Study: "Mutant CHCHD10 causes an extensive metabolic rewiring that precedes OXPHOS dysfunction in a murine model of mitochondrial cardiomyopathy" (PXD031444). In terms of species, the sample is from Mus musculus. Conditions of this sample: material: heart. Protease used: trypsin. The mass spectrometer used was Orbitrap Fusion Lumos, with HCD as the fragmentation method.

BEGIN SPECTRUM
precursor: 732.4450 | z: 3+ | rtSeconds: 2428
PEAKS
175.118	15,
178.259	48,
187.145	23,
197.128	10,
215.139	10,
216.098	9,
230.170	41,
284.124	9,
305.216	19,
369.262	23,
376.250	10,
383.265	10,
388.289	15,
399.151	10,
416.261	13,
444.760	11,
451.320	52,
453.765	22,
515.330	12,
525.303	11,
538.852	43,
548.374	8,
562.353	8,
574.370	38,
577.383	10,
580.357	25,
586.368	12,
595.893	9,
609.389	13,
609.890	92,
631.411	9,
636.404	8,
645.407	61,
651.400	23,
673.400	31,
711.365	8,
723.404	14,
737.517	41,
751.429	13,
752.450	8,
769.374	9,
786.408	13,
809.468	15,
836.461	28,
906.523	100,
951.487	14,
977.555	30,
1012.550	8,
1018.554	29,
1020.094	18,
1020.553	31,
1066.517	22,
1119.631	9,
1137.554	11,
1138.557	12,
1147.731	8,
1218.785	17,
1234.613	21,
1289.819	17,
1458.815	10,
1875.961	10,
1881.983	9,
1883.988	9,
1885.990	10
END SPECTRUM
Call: [+304.2071]-K[+304.2071]PLEAAAPGTAEK[+304.2071] (99%)
Chemical formula: C80[13C]21H170N18[15N]6O28
Monoisotopic mass: 2194.3143 Da
Precursor mass error: -0.5 ppm
Intensity explained: 51%
Bonds covered: 10 of 12
Source protein: Serpin H1 (Serpinh1, P19324)
Protein's organism: Mus musculus
Precursor neutral mass: 2194.313 Da
Stretches of unproven order: P2-E4
Assigned peaks: 305.216 -> intact tag; 369.262 -> b1^2; 444.760 -> y6-H2O^2; 451.320 -> y1; 453.765 -> y6^2; 538.852 -> b4^2; 562.353 -> y2-H2O; 574.370 -> b5^2; 580.357 -> y2; 609.890 -> b6^2; 636.404 -> b7-H2O^2; 645.407 -> b7^2; 651.400 -> y3; 737.517 -> b1; 752.450 -> y4; 809.468 -> y5; 906.523 -> y6; 977.555 -> y7; 1119.631 -> y9; 1147.731 -> b5; 1289.819 -> b7; 1458.815 -> y12